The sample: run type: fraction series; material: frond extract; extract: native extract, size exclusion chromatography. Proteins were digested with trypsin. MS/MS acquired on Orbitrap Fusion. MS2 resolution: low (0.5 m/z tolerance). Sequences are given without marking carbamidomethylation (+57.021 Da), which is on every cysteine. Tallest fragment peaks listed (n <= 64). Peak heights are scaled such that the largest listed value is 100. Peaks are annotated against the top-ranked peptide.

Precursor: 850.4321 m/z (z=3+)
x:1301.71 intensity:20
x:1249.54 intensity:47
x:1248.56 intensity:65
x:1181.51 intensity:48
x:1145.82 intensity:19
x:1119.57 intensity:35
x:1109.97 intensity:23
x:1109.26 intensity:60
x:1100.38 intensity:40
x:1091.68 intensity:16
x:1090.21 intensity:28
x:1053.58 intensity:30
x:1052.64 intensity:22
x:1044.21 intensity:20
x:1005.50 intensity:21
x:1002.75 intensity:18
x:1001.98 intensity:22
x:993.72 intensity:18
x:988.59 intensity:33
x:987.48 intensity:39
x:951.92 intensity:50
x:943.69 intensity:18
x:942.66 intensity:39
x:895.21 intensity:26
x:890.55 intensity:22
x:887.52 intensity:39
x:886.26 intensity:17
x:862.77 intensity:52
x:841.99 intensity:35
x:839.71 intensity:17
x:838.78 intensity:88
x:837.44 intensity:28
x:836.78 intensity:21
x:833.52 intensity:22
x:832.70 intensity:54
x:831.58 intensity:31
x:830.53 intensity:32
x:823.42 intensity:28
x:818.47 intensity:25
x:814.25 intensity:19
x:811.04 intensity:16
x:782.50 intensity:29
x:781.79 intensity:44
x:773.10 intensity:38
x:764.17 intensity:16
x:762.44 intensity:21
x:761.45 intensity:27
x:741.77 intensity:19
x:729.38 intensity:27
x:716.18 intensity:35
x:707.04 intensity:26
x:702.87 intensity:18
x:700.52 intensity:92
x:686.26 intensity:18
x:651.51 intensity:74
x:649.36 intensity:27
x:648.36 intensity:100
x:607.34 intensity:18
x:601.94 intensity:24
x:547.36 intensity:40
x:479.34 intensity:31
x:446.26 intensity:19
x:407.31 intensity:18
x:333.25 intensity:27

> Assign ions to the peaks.
y3 333.25
y4 446.26
y5 547.36
y6 648.36
y7 761.45
y8 890.55
y9 1005.50
y10 1119.57
y11 1248.56
y13²⁺ 702.87
y15²⁺ 781.79
y20²⁺ 1090.21
b8 987.48
b11²⁺ 601.94
b12 1301.71
b12²⁺ 651.51
b13²⁺ 716.18
b14²⁺ 773.10
b15²⁺ 830.53
b16²⁺ 895.21
b17²⁺ 951.92
b18²⁺ 1001.98
b19²⁺ 1052.64
b20²⁺ 1109.26
b6-NH3 729.38
b13-H2O²⁺ 707.04
y6 iso1 649.36
y11 iso1 1249.54

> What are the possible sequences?
LTRPYDLQGTGVENDELTTLSAR, 99%

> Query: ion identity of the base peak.
m/z 648.36 is assigned as y6, that is, the last 6 residues (TTLSAR), charge 1+.